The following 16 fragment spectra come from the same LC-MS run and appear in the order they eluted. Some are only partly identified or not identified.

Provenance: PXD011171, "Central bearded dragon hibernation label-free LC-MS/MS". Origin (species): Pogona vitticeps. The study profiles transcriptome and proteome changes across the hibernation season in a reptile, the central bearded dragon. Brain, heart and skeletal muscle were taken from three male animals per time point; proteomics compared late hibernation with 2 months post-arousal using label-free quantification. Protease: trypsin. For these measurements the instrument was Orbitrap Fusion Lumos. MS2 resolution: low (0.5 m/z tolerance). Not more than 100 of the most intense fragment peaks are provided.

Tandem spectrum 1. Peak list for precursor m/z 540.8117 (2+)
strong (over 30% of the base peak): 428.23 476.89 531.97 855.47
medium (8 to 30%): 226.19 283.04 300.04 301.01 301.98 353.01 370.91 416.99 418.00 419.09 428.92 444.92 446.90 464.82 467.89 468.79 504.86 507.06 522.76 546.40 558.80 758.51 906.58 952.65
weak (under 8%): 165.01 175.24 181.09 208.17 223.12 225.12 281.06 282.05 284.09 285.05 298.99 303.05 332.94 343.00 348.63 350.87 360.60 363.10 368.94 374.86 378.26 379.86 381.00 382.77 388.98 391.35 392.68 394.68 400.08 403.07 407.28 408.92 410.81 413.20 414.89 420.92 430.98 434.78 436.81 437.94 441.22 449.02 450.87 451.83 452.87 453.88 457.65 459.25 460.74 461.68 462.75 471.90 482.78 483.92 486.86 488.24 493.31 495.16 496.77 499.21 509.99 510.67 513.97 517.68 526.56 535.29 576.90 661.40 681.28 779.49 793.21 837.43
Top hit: no peptide assigned

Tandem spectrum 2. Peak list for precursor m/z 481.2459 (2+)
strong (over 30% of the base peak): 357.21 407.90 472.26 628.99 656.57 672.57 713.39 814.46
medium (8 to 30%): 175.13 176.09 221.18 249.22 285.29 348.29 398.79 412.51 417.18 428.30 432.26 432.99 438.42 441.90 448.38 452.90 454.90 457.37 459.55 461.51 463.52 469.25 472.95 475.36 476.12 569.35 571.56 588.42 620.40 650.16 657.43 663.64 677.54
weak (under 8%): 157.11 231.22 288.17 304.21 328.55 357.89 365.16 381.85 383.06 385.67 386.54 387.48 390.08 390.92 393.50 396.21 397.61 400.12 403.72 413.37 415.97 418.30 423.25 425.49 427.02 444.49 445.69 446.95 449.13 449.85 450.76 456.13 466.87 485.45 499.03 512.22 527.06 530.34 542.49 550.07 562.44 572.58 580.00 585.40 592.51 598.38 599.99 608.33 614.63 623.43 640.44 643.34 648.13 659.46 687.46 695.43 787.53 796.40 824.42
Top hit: FTGSHKER
Confidence in the match: fairly high, 95%
Calculated monoisotopic mass: 960.4777 Da | Mass error: -0.5 ppm | Explained intensity: 39% | Bonds covered: 7 of 7
Assigned peaks: y1 175.13; y2 304.21; y3 432.26; y4 569.35; y4^2+ 285.29; y5 656.57; y6 713.39; y6^2+ 357.21; y7 814.46; y7^2+ 407.90; b2 249.22; b5 530.34; y1-H2O 157.11; y6-H2O 695.43; y7-H2O 796.40; b2-H2O 231.22; b3-H2O 288.17; b5-H2O 512.22; b6-H2O 640.44; a2 221.18; prec-H2O^2+ 472.26; y5 M+1 657.43

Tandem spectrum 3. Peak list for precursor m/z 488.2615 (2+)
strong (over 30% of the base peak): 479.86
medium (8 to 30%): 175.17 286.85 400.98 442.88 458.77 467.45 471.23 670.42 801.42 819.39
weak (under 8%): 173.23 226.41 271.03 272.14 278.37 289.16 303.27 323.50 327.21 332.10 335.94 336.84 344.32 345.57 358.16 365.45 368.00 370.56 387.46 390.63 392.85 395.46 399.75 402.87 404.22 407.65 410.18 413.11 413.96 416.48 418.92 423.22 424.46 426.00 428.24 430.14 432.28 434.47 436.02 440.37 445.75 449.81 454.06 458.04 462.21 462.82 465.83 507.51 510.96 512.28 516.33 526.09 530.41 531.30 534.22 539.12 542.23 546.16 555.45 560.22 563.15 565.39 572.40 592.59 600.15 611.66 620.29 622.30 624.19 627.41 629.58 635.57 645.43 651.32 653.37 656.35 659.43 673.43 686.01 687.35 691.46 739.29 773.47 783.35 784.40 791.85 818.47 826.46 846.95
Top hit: C(+57.02)KDRIQR
Confidence in the match: low, 60%
Assigned peaks: y1 175.17; y2 303.27; y4 572.40; y4^2+ 286.85; y5 687.35; b2 289.16; b3 404.22; b4 560.22; b5 673.43; b6 801.42; y4-NH3 555.45; y5-NH3 670.42; b6-NH3 784.40; a5 645.43; a6 773.47

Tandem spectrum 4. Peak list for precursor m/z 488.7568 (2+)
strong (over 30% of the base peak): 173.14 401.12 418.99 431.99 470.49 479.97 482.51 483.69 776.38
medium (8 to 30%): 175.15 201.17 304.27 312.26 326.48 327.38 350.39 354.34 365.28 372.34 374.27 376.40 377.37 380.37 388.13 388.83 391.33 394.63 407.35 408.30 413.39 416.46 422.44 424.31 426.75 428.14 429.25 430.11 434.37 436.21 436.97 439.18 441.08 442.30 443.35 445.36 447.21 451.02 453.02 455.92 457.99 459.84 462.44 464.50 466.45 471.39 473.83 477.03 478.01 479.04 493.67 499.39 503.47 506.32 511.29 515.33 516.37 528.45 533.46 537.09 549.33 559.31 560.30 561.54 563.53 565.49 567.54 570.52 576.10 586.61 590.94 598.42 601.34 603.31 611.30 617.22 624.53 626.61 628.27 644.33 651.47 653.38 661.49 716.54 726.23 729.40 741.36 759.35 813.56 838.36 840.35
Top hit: SLDTQKER
Confidence in the match: fairly high, 95%
Calculated monoisotopic mass: 975.4985 Da | Mass error: +0.5 ppm | Explained intensity: 18% | Bonds covered: 6 of 7
Assigned peaks: y1 175.15; y2 304.27; y3 431.99; y4 560.30; y5 661.49; y6 776.38; b2 201.17; a2 173.14; prec-H2O^2+ 479.97

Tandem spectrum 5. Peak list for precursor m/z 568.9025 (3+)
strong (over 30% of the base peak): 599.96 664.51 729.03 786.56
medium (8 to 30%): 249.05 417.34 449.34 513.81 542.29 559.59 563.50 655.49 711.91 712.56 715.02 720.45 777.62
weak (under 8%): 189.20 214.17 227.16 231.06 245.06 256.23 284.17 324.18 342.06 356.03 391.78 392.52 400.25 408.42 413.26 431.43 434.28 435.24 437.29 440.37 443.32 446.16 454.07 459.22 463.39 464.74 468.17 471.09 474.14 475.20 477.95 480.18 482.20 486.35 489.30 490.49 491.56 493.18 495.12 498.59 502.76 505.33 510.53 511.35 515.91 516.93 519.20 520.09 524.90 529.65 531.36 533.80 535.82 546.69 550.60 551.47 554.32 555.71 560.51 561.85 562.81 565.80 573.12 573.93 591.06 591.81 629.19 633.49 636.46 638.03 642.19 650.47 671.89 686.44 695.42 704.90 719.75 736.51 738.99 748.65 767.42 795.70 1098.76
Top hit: unassigned

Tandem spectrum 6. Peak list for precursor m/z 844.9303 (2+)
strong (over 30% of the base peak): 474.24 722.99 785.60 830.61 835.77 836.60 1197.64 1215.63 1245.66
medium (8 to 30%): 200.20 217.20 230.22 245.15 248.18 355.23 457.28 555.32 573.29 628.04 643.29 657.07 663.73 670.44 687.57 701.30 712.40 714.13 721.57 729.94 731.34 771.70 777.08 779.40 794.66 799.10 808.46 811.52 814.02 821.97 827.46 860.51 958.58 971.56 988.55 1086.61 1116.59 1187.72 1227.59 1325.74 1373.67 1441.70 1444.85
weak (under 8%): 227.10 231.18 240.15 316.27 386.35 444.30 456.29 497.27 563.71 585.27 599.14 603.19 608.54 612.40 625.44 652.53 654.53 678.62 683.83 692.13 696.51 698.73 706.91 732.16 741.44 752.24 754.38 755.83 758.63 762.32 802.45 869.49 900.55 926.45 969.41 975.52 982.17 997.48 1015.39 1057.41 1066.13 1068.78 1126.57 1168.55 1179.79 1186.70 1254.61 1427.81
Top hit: no confident match

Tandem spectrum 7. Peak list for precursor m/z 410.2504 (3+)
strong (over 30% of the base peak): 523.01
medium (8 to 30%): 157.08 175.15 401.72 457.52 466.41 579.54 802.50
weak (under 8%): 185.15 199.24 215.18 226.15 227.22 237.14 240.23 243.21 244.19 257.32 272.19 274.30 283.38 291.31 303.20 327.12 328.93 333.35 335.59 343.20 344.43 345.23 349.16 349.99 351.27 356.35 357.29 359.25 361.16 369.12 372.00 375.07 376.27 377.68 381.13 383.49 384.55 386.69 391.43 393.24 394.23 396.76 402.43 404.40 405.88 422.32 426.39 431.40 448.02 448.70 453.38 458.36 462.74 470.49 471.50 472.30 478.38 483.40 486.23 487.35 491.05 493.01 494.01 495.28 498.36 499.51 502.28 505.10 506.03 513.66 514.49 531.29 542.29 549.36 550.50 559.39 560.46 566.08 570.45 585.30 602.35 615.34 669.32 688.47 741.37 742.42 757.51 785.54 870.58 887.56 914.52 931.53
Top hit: none found

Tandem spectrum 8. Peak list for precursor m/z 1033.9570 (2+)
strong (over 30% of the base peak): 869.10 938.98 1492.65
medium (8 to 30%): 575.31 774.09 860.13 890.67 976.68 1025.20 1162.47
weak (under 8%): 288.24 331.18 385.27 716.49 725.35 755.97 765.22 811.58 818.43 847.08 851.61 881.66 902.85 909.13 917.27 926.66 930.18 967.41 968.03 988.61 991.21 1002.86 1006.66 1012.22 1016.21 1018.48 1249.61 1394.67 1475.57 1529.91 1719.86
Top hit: no confident match

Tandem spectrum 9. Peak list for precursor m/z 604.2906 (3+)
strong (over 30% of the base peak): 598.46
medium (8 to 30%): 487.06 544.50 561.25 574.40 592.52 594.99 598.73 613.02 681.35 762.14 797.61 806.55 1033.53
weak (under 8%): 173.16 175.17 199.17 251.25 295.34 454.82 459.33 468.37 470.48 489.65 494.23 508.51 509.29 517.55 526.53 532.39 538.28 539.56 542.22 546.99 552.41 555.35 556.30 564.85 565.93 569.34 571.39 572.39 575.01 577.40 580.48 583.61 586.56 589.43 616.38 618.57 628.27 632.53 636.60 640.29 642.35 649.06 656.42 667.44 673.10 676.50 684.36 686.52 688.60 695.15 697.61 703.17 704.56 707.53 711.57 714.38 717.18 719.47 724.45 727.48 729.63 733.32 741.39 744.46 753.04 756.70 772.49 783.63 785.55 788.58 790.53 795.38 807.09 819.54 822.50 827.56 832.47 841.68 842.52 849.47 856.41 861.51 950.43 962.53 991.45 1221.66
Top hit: QASYHHDVNEEVRAR
Confidence in the match: fairly high, 95%
Calculated monoisotopic mass: 1809.8507 Da | Mass error: -0.4 ppm | Explained intensity: 31% | Bonds covered: 6 of 14
Assigned peaks: y1 175.17; y8^2+ 487.06; y9^2+ 544.50; y10^2+ 613.02; y11^2+ 681.35; y13^2+ 806.55; b6 724.45; y13-H2O^2+ 797.61; prec-H2O^3+ 598.46

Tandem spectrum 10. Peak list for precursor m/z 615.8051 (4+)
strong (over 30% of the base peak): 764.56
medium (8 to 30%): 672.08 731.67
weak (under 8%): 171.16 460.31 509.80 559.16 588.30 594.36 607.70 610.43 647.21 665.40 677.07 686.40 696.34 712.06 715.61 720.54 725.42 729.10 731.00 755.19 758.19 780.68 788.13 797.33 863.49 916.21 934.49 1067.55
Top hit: no reliable match

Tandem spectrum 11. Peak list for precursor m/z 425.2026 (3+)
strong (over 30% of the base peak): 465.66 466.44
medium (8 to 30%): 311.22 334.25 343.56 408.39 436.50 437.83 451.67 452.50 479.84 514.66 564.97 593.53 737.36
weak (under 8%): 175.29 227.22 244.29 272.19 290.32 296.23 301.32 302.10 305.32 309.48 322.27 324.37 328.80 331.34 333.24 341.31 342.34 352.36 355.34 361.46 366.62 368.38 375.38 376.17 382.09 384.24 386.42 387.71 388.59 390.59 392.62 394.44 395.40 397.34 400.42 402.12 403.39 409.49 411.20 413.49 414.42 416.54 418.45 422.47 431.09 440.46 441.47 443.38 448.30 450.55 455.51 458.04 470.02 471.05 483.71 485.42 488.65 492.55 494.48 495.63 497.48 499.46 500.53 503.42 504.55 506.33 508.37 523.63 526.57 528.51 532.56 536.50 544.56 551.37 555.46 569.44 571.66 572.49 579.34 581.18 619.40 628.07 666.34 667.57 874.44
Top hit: NATIHASMDSAR
Confidence in the match: fairly high, 90%
Calculated monoisotopic mass: 1272.5881 Da | Mass error: -1.7 ppm | Explained intensity: 10% | Bonds covered: 7 of 11
Assigned peaks: y3 333.24; y4 448.30; y5 579.34; y6 666.34; y7 737.36; y8 874.44; y8^2+ 437.83; b10^2+ 514.66

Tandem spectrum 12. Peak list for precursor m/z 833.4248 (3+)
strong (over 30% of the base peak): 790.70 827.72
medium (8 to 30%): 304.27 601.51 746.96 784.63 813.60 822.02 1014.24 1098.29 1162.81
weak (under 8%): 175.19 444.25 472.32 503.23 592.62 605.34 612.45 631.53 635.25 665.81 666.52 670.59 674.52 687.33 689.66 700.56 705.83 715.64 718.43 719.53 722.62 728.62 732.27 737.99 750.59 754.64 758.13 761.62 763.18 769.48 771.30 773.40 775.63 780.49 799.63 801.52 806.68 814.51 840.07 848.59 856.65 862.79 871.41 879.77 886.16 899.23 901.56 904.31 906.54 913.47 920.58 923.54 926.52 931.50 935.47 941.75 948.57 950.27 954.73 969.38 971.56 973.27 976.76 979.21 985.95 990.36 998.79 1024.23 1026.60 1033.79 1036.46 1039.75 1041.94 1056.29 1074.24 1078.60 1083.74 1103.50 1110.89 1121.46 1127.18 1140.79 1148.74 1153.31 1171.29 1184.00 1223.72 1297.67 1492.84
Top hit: no confident match

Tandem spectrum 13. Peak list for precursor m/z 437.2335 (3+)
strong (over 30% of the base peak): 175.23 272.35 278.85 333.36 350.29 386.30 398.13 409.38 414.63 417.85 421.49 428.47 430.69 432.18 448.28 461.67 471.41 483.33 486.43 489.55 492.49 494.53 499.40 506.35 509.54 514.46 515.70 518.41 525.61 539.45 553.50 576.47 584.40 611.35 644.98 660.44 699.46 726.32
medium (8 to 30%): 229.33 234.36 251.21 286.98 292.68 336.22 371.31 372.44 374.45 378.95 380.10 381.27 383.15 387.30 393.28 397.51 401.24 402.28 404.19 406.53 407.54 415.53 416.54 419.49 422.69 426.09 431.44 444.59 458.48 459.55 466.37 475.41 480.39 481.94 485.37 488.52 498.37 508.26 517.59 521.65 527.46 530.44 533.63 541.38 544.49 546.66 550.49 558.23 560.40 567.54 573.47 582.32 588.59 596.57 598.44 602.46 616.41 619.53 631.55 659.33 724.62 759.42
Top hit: SRKLVDYDSAR
Confidence in the match: fairly high, 90%
Calculated monoisotopic mass: 1308.6786 Da | Mass error: +0.0 ppm | Explained intensity: 17% | Bonds covered: 6 of 10
Assigned peaks: y1 175.23; y3 333.36; y4 448.28; y5 611.35; y6 726.32; b4 485.37; b5 584.40; b6 699.46; b6^2+ 350.29; b8^2+ 489.55

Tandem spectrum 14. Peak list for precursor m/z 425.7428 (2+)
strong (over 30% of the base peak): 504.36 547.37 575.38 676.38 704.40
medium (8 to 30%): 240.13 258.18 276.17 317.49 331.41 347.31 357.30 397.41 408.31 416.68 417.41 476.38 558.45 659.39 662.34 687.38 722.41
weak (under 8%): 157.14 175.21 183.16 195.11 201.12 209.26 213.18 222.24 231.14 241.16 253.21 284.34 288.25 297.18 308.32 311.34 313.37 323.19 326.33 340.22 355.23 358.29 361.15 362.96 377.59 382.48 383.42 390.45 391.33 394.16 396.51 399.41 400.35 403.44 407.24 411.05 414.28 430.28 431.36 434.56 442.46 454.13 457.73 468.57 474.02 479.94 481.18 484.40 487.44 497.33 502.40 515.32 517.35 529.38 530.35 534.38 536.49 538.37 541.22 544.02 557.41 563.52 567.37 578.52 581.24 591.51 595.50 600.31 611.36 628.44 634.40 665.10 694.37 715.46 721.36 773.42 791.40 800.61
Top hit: RLSFAEK
Confidence in the match: fairly high, 85%
Calculated monoisotopic mass: 849.4709 Da | Mass error: +0.2 ppm | Explained intensity: 40% | Bonds covered: 4 of 6
Assigned peaks: y2 276.17; y3 347.31; b3 357.30; b4 504.36; b5 575.38; b6 704.40; y2-H2O 258.18; b2-NH3 253.21; b3-NH3 340.22; b5-H2O 557.41; b5-NH3 558.45; b6-NH3 687.38; a5 547.37; a4 or y4-H2O 476.38; prec-H2O^2+ 416.68

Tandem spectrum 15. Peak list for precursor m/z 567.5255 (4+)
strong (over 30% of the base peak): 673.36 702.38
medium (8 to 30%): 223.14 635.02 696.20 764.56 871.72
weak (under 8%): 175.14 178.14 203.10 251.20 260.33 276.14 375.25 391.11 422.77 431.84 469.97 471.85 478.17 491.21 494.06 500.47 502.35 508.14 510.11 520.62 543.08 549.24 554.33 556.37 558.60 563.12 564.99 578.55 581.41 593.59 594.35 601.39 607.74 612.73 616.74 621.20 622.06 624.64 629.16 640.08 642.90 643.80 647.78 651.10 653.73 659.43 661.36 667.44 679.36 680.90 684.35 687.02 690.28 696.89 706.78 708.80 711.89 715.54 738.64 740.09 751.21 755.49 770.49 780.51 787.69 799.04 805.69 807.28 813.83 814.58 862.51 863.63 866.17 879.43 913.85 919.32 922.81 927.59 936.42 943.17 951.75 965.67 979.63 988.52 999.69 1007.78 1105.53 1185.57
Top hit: no confident match

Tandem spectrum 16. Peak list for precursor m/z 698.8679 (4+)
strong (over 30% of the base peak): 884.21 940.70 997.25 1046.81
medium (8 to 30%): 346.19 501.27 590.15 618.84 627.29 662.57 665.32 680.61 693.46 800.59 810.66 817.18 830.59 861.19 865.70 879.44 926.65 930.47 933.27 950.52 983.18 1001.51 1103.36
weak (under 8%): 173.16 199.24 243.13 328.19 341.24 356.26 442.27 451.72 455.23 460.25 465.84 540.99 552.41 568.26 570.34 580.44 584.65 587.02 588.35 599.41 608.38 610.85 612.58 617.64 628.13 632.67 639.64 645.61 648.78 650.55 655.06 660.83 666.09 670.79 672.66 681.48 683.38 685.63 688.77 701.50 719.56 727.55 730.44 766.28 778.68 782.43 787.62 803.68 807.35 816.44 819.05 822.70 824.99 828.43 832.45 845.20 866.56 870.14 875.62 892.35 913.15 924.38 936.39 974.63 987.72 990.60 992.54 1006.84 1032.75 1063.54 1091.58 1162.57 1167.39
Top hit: unassigned